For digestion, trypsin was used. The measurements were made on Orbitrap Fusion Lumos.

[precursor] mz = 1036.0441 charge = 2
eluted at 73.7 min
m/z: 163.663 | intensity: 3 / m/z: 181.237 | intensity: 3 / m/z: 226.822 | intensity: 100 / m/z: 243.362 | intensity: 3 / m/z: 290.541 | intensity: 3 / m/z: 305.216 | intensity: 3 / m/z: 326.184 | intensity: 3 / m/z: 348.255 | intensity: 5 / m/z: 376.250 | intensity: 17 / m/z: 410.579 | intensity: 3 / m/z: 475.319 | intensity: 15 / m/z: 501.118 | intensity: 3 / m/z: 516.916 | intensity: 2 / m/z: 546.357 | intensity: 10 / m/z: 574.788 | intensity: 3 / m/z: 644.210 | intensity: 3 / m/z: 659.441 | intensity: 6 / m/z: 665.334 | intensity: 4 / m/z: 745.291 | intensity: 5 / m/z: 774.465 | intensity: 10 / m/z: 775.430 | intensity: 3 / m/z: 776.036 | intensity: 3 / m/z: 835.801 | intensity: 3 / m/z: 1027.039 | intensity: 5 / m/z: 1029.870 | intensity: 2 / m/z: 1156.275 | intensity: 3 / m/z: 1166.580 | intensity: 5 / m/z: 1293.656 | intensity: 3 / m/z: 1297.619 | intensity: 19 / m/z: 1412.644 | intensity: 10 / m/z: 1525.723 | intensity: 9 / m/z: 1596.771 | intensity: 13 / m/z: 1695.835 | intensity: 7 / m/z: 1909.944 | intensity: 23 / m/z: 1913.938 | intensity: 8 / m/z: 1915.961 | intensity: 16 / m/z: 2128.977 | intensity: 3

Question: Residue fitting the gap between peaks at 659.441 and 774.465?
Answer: For a gap of 115.024, the match is aspartate (D), with residue mass 115.027.

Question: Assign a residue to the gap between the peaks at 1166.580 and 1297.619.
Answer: Observed difference: 131.039. Matching residue: methionine (M). Residue mass: 131.040.

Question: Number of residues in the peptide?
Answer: It has 17 residues.

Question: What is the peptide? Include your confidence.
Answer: (+304.21)-AVAIDMESATIAAQGYR [99%]

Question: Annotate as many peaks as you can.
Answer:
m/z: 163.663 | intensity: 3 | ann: none / m/z: 181.237 | intensity: 3 | ann: none / m/z: 226.822 | intensity: 100 | ann: none / m/z: 243.362 | intensity: 3 | ann: none / m/z: 290.541 | intensity: 3 | ann: none / m/z: 305.216 | intensity: 3 | ann: cleaved tag / m/z: 326.184 | intensity: 3 | ann: none / m/z: 348.255 | intensity: 5 | ann: a1+ / m/z: 376.250 | intensity: 17 | ann: b1+ / m/z: 410.579 | intensity: 3 | ann: none / m/z: 475.319 | intensity: 15 | ann: b2+ / m/z: 501.118 | intensity: 3 | ann: none / m/z: 516.916 | intensity: 2 | ann: none / m/z: 546.357 | intensity: 10 | ann: b3+ / m/z: 574.788 | intensity: 3 | ann: y11-H2O++ / m/z: 644.210 | intensity: 3 | ann: none / m/z: 659.441 | intensity: 6 | ann: b4+ / m/z: 665.334 | intensity: 4 | ann: y6+ / m/z: 745.291 | intensity: 5 | ann: none / m/z: 774.465 | intensity: 10 | ann: b5+ / m/z: 775.430 | intensity: 3 | ann: none / m/z: 776.036 | intensity: 3 | ann: none / m/z: 835.801 | intensity: 3 | ann: none / m/z: 1027.039 | intensity: 5 | ann: precursor-H2O++ / m/z: 1029.870 | intensity: 2 | ann: none / m/z: 1156.275 | intensity: 3 | ann: none / m/z: 1166.580 | intensity: 5 | ann: y11+ / m/z: 1293.656 | intensity: 3 | ann: b10+ / m/z: 1297.619 | intensity: 19 | ann: y12+ / m/z: 1412.644 | intensity: 10 | ann: y13+ / m/z: 1525.723 | intensity: 9 | ann: y14+ / m/z: 1596.771 | intensity: 13 | ann: y15+ / m/z: 1695.835 | intensity: 7 | ann: y16+ / m/z: 1909.944 | intensity: 23 | ann: none / m/z: 1913.938 | intensity: 8 | ann: none / m/z: 1915.961 | intensity: 16 | ann: none / m/z: 2128.977 | intensity: 3 | ann: none

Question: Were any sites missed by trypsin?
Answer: No, none.

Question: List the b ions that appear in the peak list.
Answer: b1, b2, b3, b4, b5 and b10.

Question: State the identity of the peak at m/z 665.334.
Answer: The signal at m/z 665.334 corresponds to y6+, namely the last 6 residues (AAQGYR), charge 1+.